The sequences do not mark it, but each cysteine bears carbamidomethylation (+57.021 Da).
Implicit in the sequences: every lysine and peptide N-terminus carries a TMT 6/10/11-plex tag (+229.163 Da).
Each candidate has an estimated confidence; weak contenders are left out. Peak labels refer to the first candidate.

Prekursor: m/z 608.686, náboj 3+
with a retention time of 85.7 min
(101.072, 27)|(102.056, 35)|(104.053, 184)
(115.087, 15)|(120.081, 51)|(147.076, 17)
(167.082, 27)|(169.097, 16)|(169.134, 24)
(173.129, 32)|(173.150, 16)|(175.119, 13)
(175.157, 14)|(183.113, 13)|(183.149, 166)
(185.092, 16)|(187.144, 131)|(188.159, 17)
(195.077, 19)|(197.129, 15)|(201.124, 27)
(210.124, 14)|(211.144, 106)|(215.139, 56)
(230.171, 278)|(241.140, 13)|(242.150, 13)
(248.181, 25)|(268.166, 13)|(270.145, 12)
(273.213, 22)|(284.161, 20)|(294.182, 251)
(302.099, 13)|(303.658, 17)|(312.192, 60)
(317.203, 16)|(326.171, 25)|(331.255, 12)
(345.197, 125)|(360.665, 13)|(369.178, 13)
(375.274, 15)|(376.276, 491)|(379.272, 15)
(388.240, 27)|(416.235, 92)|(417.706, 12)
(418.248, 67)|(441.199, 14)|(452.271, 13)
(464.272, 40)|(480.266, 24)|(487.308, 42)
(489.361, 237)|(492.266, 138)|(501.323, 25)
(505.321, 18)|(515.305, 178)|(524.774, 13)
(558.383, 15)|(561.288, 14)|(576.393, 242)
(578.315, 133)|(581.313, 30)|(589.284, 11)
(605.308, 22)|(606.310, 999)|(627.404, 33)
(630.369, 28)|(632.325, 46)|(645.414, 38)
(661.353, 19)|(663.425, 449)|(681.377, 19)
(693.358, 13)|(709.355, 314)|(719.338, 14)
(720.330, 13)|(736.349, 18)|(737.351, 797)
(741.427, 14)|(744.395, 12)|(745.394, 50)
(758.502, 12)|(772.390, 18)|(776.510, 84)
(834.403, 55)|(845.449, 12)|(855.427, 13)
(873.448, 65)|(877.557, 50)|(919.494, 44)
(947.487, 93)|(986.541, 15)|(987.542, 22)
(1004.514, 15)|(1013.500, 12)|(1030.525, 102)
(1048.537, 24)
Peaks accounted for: 104.053 imm M; 120.081 imm F; 173.129 internal IS-CO; 183.113 internal IS-H2O; 183.149 internal PL-CO; 187.144 internal LT-CO; 197.129 internal LT-H2O; 201.124 internal IS; 211.144 internal PL; 215.139 internal LT; 230.171 intact tag; 294.182 internal PLT-H2O; 312.192 internal PLT; 317.203 a1+; 345.197 b1+; 376.276 y1+; 464.272 a2+; 487.308 y7-NH3++; 489.361 y2+; 492.266 b2+; 558.383 y3-H2O+; 576.393 y3+; 578.315 a3+; 589.284 b3-NH3+; 606.310 b3+; 645.414 y4-H2O+; 663.425 y4+; 709.355 a4+; 719.338 b4-H2O+; 720.330 b4-NH3+; 737.351 b4+; 758.502 y5-H2O+; 776.510 y5+; 834.403 b5+; 877.557 y6+; 919.494 a6+; 947.487 b6+; 1030.525 b7-H2O+; 1048.537 b7+
Ranking:
1. DFNMPLTISSLK (prob. 99%)
Monoisotopic mass: 1823.0269 Da | Explained intensity: 80% | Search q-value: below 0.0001 | Protein match: PDZ and LIM domain protein 5 (Pdlim5, Q8CI51) | Protein positions: 23-34 | Taxon: Mus musculus | Precursor neutral mass: 1823.036 Da

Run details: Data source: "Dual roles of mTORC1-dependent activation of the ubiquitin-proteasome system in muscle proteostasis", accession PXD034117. Organism(s): Mus musculus. Proteins were proteolysed with trypsin. Acquisition instrument: Q Exactive HF.